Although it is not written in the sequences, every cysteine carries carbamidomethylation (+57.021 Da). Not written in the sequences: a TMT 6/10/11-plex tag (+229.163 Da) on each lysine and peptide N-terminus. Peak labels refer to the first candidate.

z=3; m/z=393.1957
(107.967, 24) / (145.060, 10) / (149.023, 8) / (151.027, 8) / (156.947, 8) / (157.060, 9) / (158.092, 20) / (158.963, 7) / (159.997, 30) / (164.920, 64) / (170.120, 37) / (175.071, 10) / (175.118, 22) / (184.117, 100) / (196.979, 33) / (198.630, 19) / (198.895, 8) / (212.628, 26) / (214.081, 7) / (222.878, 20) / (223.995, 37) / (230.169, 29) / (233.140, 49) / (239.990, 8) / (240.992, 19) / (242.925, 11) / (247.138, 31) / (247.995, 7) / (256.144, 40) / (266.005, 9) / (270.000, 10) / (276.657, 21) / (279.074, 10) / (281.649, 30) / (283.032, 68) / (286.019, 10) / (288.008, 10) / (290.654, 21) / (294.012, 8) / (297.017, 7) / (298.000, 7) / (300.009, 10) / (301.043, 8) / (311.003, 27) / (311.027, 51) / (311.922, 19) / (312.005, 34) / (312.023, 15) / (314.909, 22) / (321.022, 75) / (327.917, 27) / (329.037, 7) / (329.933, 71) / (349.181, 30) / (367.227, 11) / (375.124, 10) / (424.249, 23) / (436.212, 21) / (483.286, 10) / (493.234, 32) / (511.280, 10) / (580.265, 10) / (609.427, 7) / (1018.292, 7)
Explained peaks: {"y1+ +R": 175.118, "y3+ +SS": 349.181, "y4+ +S": 436.212, "y5+ +G": 493.234, "y6+ +S": 580.265, "b1+ +H": 367.227, "b1++": 184.117, "b2+ +G": 424.249, "b2++": 212.628, "b3+ +S": 511.280, "b3++": 256.144, "y1-NH3+": 158.092, "b3-H2O++": 247.138, "b4-H2O++": 290.654, "a3+": 483.286, "tag ion": 230.169}
Sequences that fit:
1. HGSSSGSSSR (99%)
Elemental formula: C42[13C]4H77N16[15N]O19
Precursor mass error: -2.8 ppm
Share of listed intensity explained: 30%

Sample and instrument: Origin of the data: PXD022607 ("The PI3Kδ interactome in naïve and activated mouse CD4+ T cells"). The sample was prepared from Mus musculus. The proteins underwent trypsin digestion. Instrument: Q Exactive Plus; fragmentation: HCD.